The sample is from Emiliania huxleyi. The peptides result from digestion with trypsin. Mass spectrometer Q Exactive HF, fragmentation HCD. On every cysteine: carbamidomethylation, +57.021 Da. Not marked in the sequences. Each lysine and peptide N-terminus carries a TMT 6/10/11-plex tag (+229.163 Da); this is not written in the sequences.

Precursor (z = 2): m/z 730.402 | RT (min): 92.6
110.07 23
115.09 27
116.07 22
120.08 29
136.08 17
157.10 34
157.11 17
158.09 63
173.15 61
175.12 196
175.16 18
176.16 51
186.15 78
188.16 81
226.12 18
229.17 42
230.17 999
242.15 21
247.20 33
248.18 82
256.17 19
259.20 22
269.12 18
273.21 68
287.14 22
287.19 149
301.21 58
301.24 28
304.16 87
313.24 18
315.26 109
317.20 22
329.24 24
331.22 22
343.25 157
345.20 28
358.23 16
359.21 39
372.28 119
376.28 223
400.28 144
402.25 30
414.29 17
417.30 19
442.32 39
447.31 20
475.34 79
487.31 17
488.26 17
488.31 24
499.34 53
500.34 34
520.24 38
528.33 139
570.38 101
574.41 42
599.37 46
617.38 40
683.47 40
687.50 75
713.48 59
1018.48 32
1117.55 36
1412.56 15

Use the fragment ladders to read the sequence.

The precursor sits at m/z 730.402 with charge 2+, so the neutral mass is 1458.789 Da.

y ions: C-terminus first, starting mass water plus a proton (19.018):
y1 175.12: +156.10 = R
y2 304.16: +129.04 = E
y4 520.24: +216.08 = a gap consistent with D + T, or E + S
y 1018.48: +498.24 = an unresolved gap
y 1117.55: +99.07 = V
From the last y ion to the whole peptide (MH+): 342.25 = L/I with the terminal +229.16

b ladder from the N-terminus, baseline proton = 1.007:
b1 343.25: +342.24 = L/I with the terminal +229.16
b2 442.32: +99.07 = V
b3 499.34: +57.02 = G
b4 570.38: +71.04 = A
b5 683.47: +113.09 = L/I

From b 683.47, y 520.24 and the neutral mass: 257.09 = a gap consistent with C(+57.02) + P, or E + Q

So far the sequence reads LVGAL[257.09][216.08]ER, with masses in place of the unread parts. Leu and Ile weigh the same, so both are written L.

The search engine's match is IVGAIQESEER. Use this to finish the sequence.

257.09 = QE (calculated 257.101)
216.08 = SE (calculated 216.075)
Total: 1458.788 Da calculated, 1458.789 Da from the precursor.

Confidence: high
Assignments:
- 175.12: y1
- 304.16: y2
- 520.24: y4
- 1018.48: y9
- 1117.55: y10
- 343.25: b1
- 442.32: b2
- 499.34: b3
- 570.38: b4
- 683.47: b5
- 157.11: y1-H2O
- 158.09: y1-NH3
- 287.14: y2-NH3
- 315.26: a1
- 242.15: internal-GAI
- 230.17: cleaved tag